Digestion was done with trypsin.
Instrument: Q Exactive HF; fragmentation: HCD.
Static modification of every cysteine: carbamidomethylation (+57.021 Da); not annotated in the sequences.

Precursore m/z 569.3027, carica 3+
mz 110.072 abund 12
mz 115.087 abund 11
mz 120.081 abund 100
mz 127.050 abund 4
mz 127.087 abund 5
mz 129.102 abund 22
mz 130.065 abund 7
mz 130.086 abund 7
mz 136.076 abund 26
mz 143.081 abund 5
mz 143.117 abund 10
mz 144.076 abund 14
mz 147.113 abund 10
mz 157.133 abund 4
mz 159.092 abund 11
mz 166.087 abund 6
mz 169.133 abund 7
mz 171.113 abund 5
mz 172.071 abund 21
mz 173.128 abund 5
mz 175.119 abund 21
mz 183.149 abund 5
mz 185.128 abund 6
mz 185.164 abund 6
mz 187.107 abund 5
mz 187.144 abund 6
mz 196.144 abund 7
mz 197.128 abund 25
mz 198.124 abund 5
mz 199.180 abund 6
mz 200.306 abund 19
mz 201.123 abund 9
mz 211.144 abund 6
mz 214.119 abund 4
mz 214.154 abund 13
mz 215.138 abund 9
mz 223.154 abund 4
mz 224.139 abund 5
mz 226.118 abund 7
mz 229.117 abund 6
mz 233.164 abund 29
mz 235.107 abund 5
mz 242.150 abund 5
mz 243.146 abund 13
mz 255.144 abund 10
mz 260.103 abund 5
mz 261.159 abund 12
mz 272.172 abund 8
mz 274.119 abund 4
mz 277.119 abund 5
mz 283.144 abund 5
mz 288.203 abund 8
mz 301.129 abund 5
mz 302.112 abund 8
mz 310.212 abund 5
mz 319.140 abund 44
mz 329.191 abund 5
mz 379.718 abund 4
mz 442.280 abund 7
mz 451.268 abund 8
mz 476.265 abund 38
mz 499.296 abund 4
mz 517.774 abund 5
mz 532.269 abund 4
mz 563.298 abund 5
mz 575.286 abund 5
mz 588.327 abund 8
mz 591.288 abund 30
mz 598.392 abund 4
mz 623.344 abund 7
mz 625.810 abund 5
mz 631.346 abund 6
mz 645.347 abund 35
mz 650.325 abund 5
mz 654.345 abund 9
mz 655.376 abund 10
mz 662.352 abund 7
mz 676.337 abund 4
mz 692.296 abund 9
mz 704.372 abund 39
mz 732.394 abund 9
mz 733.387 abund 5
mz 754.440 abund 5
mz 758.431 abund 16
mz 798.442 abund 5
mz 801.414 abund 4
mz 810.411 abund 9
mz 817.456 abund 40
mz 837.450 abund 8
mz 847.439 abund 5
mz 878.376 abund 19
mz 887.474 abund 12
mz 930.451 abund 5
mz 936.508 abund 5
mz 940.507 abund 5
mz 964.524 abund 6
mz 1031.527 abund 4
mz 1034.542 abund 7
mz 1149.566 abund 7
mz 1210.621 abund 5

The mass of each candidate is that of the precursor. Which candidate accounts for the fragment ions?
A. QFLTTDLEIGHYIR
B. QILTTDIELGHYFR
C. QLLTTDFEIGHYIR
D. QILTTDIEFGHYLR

Choose C, QLLTTDFEIGHYIR.

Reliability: 99%
Fragment matches: y1 = 175.12; y2 = 288.20; y3 = 451.27; y4 = 588.33; y5 = 645.35; y6 = 758.43; y6^2 = 379.72; y7 = 887.47; y8 = 1034.54; y8^2 = 517.77; y9 = 1149.57; y9^2 = 575.29; y10^2 = 625.81; y11^2 = 676.34; b2 = 242.15; b2-H2O = 224.14; b6-H2O = 654.35; b7-H2O = 801.41; b8-H2O = 930.45; a2 = 214.15; prec-H2O^3 = 563.30; imm H = 110.07; imm F = 120.08; imm Y = 136.08